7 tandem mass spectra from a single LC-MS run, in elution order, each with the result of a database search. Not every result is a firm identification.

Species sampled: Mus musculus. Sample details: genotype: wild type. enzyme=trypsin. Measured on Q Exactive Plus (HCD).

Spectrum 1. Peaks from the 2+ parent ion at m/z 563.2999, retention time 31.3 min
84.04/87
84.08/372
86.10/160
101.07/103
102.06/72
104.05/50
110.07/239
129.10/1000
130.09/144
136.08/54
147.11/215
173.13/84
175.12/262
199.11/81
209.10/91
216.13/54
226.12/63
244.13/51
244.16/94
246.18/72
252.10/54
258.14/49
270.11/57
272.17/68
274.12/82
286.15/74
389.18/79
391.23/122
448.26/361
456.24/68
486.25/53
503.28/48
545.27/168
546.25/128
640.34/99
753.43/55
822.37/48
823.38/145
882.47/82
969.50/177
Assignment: [Carbamidomethyl]-VSELHQEVK
Confidence: 0.90
Mass error: +2.4 ppm
Intensity explained: 59%
Fragment assignments:
84.04/87 imm. E-H2O
84.08/372 imm. K-NH3
86.10/160 imm. L/I
101.07/103 imm. Q
102.06/72 imm. E
104.05/50 unassigned
110.07/239 imm. H
129.10/1000 a1
130.09/144 y1-NH3
136.08/54 unassigned
147.11/215 y1
173.13/84 unassigned
175.12/262 unassigned
199.11/81 unassigned
209.10/91 unassigned
216.13/54 a2
226.12/63 b2-H2O
244.13/51 b2
244.16/94 unassigned
246.18/72 y2
252.10/54 unassigned
258.14/49 unassigned
270.11/57 unassigned
272.17/68 unassigned
274.12/82 unassigned
286.15/74 unassigned
389.18/79 unassigned
391.23/122 unassigned
448.26/361 unassigned
456.24/68 unassigned
486.25/53 b4
503.28/48 y4
545.27/168 unassigned
546.25/128 unassigned
640.34/99 y5
753.43/55 y6
822.37/48 unassigned
823.38/145 unassigned
882.47/82 y7
969.50/177 y8

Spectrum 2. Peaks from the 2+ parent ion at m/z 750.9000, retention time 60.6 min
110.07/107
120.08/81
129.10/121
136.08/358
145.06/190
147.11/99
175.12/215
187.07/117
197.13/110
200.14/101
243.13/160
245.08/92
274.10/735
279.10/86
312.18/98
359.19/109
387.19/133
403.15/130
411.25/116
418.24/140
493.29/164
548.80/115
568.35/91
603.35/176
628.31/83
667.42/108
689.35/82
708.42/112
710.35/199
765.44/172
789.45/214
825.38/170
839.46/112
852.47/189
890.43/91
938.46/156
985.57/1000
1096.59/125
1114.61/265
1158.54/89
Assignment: SGEIEPVSVK[Carbamidomethyl]VGDK
Confidence: 0.75
Fragment assignments:
110.07/107 unassigned
120.08/81 unassigned
129.10/121 y1-H2O
136.08/358 unassigned
145.06/190 b2
147.11/99 y1
175.12/215 unassigned
187.07/117 internal GE
197.13/110 internal PV
200.14/101 unassigned
243.13/160 internal EI
245.08/92 unassigned
274.10/735 b3
279.10/86 unassigned
312.18/98 unassigned
359.19/109 a4
387.19/133 b4
403.15/130 unassigned
411.25/116 unassigned
418.24/140 unassigned
493.29/164 y9(2+)
548.80/115 y10-H2O(2+)
568.35/91 internal PVSVK[Carbamidomethyl]
603.35/176 y5
628.31/83 unassigned
667.42/108 internal PVSVK[Carbamidomethyl]V
689.35/82 unassigned
708.42/112 unassigned
710.35/199 unassigned
765.44/172 unassigned
789.45/214 y7
825.38/170 unassigned
839.46/112 unassigned
852.47/189 unassigned
890.43/91 unassigned
938.46/156 unassigned
985.57/1000 y9
1096.59/125 unassigned
1114.61/265 y10
1158.54/89 unassigned

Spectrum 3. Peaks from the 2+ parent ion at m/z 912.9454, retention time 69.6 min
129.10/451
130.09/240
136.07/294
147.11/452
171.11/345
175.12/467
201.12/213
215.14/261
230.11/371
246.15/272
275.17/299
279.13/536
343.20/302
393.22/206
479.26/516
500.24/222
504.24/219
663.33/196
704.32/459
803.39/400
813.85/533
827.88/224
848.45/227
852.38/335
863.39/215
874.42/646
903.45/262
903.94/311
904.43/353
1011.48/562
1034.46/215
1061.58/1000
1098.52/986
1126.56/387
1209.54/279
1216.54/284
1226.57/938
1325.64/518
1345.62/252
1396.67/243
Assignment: GIEQ[Deamidated]AVQSHAVAEEEAR
Confidence: 0.90
Lower-ranked matches: GIEQAVQSHAVAEEEAR picked at isotope +1 (0.05)
Mass error: +6.2 ppm
Intensity explained: 49%
Fragment assignments (top candidate):
129.10/451 unassigned
130.09/240 unassigned
136.07/294 unassigned
147.11/452 unassigned
171.11/345 b2
175.12/467 y1
201.12/213 unassigned
215.14/261 unassigned
230.11/371 unassigned
246.15/272 y2
275.17/299 unassigned
279.13/536 unassigned
343.20/302 unassigned
393.22/206 unassigned
479.26/516 unassigned
500.24/222 b5
504.24/219 y4
663.33/196 y12(2+)
704.32/459 y6
803.39/400 y7
813.85/533 unassigned
827.88/224 y15(2+)
848.45/227 unassigned
852.38/335 unassigned
863.39/215 unassigned
874.42/646 y8
903.45/262 unassigned
903.94/311 p-H2O(2+)
904.43/353 p-NH3(2+)
1011.48/562 y9
1034.46/215 unassigned
1061.58/1000 unassigned
1098.52/986 y10
1126.56/387 unassigned
1209.54/279 y11-NH3
1216.54/284 unassigned
1226.57/938 y11
1325.64/518 y12
1345.62/252 unassigned
1396.67/243 y13

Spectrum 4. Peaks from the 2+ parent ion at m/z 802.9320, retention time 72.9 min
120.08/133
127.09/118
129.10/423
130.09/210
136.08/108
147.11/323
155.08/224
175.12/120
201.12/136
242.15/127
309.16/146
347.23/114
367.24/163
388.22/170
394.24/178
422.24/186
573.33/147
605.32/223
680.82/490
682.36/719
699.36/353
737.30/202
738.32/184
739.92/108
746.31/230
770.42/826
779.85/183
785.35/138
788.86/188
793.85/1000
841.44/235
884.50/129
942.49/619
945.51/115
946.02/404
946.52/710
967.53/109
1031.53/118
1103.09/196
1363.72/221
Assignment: LQPGPGITAAPVDSGPK
Confidence: 0.90
Mass error: -4.7 ppm
Intensity explained: 37%
Fragment assignments:
120.08/133 unassigned
127.09/118 unassigned
129.10/423 y1-H2O
130.09/210 y1-NH3
136.08/108 unassigned
147.11/323 y1
155.08/224 unassigned
175.12/120 unassigned
201.12/136 unassigned
242.15/127 b2
309.16/146 internal PGPG
347.23/114 unassigned
367.24/163 unassigned
388.22/170 y4
394.24/178 unassigned
422.24/186 internal PGPGI
573.33/147 unassigned
605.32/223 y13(2+)
680.82/490 unassigned
682.36/719 y15(2+)
699.36/353 y7
737.30/202 unassigned
738.32/184 unassigned
739.92/108 unassigned
746.31/230 unassigned
770.42/826 unassigned
779.85/183 unassigned
785.35/138 unassigned
788.86/188 unassigned
793.85/1000 unassigned
841.44/235 y9
884.50/129 unassigned
942.49/619 y10
945.51/115 unassigned
946.02/404 unassigned
946.52/710 unassigned
967.53/109 unassigned
1031.53/118 unassigned
1103.09/196 unassigned
1363.72/221 y15

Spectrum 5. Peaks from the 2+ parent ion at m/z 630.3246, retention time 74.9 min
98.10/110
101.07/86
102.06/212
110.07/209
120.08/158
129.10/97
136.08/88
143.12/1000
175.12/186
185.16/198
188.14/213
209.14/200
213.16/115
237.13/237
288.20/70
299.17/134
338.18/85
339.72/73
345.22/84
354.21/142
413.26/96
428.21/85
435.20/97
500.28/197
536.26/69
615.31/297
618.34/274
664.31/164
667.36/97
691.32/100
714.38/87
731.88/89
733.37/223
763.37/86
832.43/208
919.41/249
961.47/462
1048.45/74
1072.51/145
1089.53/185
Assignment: [Carbamidomethyl]-IQEVDAQMLR
Confidence: 0.85
Mass error: +0.5 ppm
Intensity explained: 48%
Fragment assignments:
98.10/110 unassigned
101.07/86 imm. Q
102.06/212 imm. E
110.07/209 unassigned
120.08/158 unassigned
129.10/97 unassigned
136.08/88 unassigned
143.12/1000 a1
175.12/186 y1
185.16/198 unassigned
188.14/213 unassigned
209.14/200 unassigned
213.16/115 unassigned
237.13/237 unassigned
288.20/70 y2
299.17/134 b2
338.18/85 unassigned
339.72/73 unassigned
345.22/84 unassigned
354.21/142 unassigned
413.26/96 unassigned
428.21/85 b3
435.20/97 unassigned
500.28/197 unassigned
536.26/69 y9-H2O(2+)
615.31/297 unassigned
618.34/274 y5
664.31/164 unassigned
667.36/97 unassigned
691.32/100 unassigned
714.38/87 unassigned
731.88/89 unassigned
733.37/223 y6
763.37/86 unassigned
832.43/208 y7
919.41/249 unassigned
961.47/462 y8
1048.45/74 unassigned
1072.51/145 y9-NH3
1089.53/185 y9

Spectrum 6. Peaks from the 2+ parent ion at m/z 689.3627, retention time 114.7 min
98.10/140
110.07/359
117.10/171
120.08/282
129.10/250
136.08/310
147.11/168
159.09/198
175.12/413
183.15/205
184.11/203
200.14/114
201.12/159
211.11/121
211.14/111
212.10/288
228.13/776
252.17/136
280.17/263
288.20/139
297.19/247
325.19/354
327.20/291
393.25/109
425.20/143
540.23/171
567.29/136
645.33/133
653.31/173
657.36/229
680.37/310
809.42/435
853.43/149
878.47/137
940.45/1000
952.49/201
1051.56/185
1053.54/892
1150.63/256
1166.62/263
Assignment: [Carbamidomethyl]-GPILMELQTYR
Confidence: 0.70
Fragment assignments:
98.10/140 unassigned
110.07/359 unassigned
117.10/171 unassigned
120.08/282 unassigned
129.10/250 unassigned
136.08/310 imm. Y
147.11/168 unassigned
159.09/198 unassigned
175.12/413 y1
183.15/205 internal PI-CO
184.11/203 a2
200.14/114 unassigned
201.12/159 unassigned
211.11/121 unassigned
211.14/111 internal PI
212.10/288 b2
228.13/776 unassigned
252.17/136 unassigned
280.17/263 unassigned
288.20/139 unassigned
297.19/247 a3
325.19/354 b3
327.20/291 unassigned
393.25/109 unassigned
425.20/143 unassigned
540.23/171 unassigned
567.29/136 y4
645.33/133 unassigned
653.31/173 unassigned
657.36/229 unassigned
680.37/310 y5
809.42/435 y6
853.43/149 unassigned
878.47/137 unassigned
940.45/1000 y7
952.49/201 unassigned
1051.56/185 unassigned
1053.54/892 y8
1150.63/256 unassigned
1166.62/263 y9

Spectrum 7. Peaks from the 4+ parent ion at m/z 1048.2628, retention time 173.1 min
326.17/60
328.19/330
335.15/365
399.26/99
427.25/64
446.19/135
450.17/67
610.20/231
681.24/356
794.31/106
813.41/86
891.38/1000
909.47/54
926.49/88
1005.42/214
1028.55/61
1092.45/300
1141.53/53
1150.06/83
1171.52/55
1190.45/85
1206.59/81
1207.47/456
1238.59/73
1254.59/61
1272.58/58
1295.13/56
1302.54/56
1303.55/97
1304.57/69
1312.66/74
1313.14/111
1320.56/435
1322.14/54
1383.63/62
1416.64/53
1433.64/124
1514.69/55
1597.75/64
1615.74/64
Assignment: VLN[Deamidated]VSGNQLTTLEESAFHSVGNLETLILDSNPLAC[Carbamidomethyl]DC[Carbamidomethyl]R picked at isotope +2
Confidence: 0.90
Intensity explained: 84%
Fragment assignments:
326.17/60 unassigned
328.19/330 b3
335.15/365 y2
399.26/99 a4
427.25/64 b4
446.19/135 y7(2+)
450.17/67 y3
610.20/231 y4
681.24/356 y5
794.31/106 unassigned
813.41/86 b8
891.38/1000 y7
909.47/54 b9-NH3
926.49/88 b9
1005.42/214 y8
1028.55/61 unassigned
1092.45/300 y9
1141.53/53 b22-NH3(2+)
1150.06/83 b22(2+)
1171.52/55 unassigned
1190.45/85 y10-NH3
1206.59/81 b23(2+)
1207.47/456 y10
1238.59/73 unassigned
1254.59/61 y34(3+)
1272.58/58 unassigned
1295.13/56 unassigned
1302.54/56 y11-H2O
1303.55/97 y11-NH3
1304.57/69 unassigned
1312.66/74 unassigned
1313.14/111 b25-NH3(2+)
1320.56/435 y11
1322.14/54 unassigned
1383.63/62 unassigned
1416.64/53 unassigned
1433.64/124 y12
1514.69/55 unassigned
1597.75/64 unassigned
1615.74/64 unassigned